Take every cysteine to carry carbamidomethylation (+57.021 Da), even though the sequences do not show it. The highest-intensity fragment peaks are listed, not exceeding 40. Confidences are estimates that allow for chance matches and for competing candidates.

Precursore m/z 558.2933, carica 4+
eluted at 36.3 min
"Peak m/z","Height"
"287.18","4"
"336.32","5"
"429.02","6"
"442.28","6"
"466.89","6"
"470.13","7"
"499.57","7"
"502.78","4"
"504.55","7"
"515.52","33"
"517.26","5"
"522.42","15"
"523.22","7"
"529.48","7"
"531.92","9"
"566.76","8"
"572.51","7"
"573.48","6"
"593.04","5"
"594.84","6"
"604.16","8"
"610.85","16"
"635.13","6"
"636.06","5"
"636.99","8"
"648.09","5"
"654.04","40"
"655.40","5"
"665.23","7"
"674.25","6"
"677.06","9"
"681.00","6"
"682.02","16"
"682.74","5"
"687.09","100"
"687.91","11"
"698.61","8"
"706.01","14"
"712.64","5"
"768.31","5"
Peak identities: 706.01 is y13-H2O 2+
Match: SQPISCEGVVESTALVVWLR
Confidence: probable
Theoretical neutral mass: 2229.1464 Da
Error: -1.0 ppm
Matched intensity: 3%

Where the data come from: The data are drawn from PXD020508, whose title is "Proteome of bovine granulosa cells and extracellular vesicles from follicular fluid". Sample source (organism): Bos taurus. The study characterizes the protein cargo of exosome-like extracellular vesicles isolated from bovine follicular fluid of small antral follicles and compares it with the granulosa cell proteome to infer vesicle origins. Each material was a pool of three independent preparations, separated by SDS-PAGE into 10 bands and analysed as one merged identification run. The sample: material: granulosa cells; setting: small antral follicles 3-6 mm; extract: SDS-PAGE 10 bands, in-gel trypsin digest. Cleaved with trypsin. Which instrument? LTQ Orbitrap Velos. The fragment scans are low resolution (about ±0.5 m/z).